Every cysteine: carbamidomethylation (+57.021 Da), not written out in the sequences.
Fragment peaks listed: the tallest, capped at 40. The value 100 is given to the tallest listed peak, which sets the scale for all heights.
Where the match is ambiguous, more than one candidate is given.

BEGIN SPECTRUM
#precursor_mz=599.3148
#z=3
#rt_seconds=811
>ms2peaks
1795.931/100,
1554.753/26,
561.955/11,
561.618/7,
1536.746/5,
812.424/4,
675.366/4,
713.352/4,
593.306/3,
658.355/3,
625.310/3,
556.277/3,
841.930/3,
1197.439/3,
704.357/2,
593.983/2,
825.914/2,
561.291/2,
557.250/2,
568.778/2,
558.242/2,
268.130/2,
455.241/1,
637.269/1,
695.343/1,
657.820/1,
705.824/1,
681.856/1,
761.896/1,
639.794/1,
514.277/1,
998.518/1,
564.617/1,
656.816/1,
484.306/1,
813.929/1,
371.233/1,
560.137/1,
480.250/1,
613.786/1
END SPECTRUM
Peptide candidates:
1. LKELNEAWHQASLEK (confident, 99%)
Mods: none; Calculated mass: 1794.9264 Da; Intensity explained: 84%; Backbone bonds with an ion: 9 of 14; Protein match: DNA topoisomerase (ATP-hydrolyzing) (Amuc_0128, B2ULS8); Location: 329-343; Protein's organism: Akkermansia muciniphila; Order not shown by the fragments: N5-A7, A11-S12, L13-K15
Ion assignments:
b3: 371.233
b4: 484.306
b9^2: 561.291
y14^3: 561.618
y14^3 M+1: 561.955
precursor-H2O^3: 593.306
b10^2: 625.310
y11^2: 656.816
y6: 675.366
b12-H2O^2: 695.343
b12^2: 704.357
y12^2: 713.352
y7: 812.424
y14^2: 841.930
y8: 998.518
y13-H2O: 1536.746
y13: 1554.753
precursor: 1795.931

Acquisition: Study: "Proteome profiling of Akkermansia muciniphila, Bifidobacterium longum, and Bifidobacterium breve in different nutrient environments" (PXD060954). The sample material stems from Akkermansia muciniphila ATCC BAA-835. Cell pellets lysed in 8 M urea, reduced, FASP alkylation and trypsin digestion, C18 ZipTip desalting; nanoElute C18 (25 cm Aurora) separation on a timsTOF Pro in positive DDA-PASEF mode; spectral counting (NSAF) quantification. Conditions of this sample: strain: ATCC BAA-835; treatment: monoculture; medium: BHI base medium; material: cell pellet; time: 24 h. Proteins were cut into peptides with trypsin. The mass spectrometer used for acquisition was timsTOF Pro.